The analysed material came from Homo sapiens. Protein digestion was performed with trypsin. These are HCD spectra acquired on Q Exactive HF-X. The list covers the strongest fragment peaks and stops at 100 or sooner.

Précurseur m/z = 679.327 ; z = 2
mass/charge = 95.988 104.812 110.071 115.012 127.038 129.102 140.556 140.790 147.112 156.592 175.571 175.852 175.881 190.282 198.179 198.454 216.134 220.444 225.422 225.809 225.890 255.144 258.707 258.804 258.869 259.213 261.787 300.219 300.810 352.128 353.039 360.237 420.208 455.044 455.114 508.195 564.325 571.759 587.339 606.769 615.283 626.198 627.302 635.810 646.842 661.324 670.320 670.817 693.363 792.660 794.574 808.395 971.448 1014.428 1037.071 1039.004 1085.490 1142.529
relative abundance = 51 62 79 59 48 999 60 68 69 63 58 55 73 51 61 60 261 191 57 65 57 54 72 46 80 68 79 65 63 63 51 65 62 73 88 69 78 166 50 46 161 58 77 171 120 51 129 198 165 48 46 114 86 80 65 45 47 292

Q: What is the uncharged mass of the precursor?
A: 1356.639 Da, obtained as 2 × (m/z − 1.00728).

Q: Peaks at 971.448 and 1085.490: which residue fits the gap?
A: The residue mass of asparagine (N) is 114.043, which matches the gap of 114.042.

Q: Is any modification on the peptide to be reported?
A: No reportable modification.

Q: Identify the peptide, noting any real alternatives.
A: SKGNYDEGFGRK
Assignment confidence: very strong

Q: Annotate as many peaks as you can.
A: 129.102: y1-H2O | 1142.529: y10 | 216.134: b2 | 670.817: parent-NH3 2+ | 635.810: y11 2+ | 571.759: y10 2+ | 693.363: y6 | 670.320: parent-H2O 2+ | 808.395: y7 | 971.448: y8 | 564.325: y5 | 627.302: y11-NH3 2+ | 147.112: y1 | 360.237: y3 | 255.144: b3-H2O | 1085.490: y9